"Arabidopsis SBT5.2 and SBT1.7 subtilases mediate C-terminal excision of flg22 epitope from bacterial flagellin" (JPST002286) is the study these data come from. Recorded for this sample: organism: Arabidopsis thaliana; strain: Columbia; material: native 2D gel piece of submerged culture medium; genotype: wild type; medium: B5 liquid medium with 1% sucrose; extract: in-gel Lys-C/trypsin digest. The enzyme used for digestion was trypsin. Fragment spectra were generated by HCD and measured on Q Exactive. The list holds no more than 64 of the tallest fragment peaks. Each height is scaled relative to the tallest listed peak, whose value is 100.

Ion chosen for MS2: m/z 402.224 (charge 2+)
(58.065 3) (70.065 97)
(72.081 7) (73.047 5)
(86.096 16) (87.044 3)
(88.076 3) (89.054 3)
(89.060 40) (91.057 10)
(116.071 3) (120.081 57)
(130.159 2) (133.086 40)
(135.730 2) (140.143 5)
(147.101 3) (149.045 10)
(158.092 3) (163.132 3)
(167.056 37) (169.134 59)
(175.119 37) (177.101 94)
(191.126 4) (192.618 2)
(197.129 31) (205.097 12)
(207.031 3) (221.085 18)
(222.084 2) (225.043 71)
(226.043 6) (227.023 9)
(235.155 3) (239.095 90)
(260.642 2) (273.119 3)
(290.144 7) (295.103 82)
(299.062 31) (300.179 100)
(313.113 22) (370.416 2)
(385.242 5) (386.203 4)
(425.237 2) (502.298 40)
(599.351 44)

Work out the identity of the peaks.
70.065 Imm-P, 72.081 Imm-V, 86.096 Imm-L/I, 120.081 Imm-F, 158.092 y1-NH3, 169.134 internal PV-CO, 175.119 y1, 177.101 a2, 197.129 internal PV, 205.097 b2, 273.119 y2-NH3, 290.144 y2, 300.179 y5++, 386.203 y3-NH3, 425.237 internal PVID, 502.298 y4, 599.351 y5

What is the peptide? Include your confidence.
GFPVIDR
Reliability: highly likely
Next best: nothing close

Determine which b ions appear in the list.
b2.

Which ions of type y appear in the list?
y1, y2, y4 and y5.